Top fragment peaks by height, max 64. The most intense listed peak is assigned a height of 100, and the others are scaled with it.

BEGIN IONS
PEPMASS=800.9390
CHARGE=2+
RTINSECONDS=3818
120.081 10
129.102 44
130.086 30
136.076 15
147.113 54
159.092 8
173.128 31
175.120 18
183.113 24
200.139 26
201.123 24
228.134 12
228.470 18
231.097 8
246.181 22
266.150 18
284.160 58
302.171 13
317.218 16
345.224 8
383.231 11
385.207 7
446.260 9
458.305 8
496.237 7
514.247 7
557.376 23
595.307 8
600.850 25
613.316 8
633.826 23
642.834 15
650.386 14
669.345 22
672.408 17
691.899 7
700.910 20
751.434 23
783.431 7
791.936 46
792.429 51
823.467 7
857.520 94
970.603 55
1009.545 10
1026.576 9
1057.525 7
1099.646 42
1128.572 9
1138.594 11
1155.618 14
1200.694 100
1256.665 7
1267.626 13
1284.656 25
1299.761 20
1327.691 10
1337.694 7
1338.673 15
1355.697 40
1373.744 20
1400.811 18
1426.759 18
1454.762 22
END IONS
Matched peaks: 147.113 = y1; 246.181 = y2; 317.218 = y3; 446.260 = y4; 1373.744 = y11; 228.134 = b2; 1026.576 = b8; 1155.618 = b9; 1284.656 = b10; 642.834 = b10(2+); 1355.697 = b11; 1454.762 = b12; 129.102 = y1-18; 130.086 = y1-17; 823.467 = b7-17; 1009.545 = b8-17; 1138.594 = b9-17; 1267.626 = b10-17; 633.826 = b10-18(2+); 1337.694 = b11-18; 1338.673 = b11-17; 669.345 = b11-18(2+); 200.139 = a2; 1256.665 = a10; 791.936 = precursor-18(2+); 792.429 = precursor-17(2+); 159.092 = Imm-W
Interpretation: QVETLRLWEEAVK
Confidence: 99%
Chemical formula: C72H117N19O22 | Matched intensity: 42% | Backbone bonds with an ion: 6 of 12 | Source protein: Vascular endothelial zinc finger 1 (VEZF1, Q14119) | Residues: 363-375 | Protein's organism: Homo sapiens | Precursor neutral mass: 1599.863 Da | Residues the ladder does not order: Q1-V2, E3-W8
Likely co-fragmented peptide: VTTVTEIGKDVIGLR, charge 2, m/z 800.97; its peaks: 175.120 = y1; 201.123 = b2; 302.171 = b3; 345.224 = y3; 557.376 = y5; 672.408 = y6; 857.520 = y8; 970.603 = y9; 1099.646 = y10; 1200.694 = y11; 1299.761 = y12; 1400.811 = y13

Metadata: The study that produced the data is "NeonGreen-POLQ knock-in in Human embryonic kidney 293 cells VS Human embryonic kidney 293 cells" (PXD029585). Source species: Homo sapiens. Conditions of this sample: strain: HEK-293T; material: nuclear extract; extract: mNeonGreen-Trap immunoprecipitation. Enzyme: trypsin. Setup: Orbitrap Exploris 480, HCD.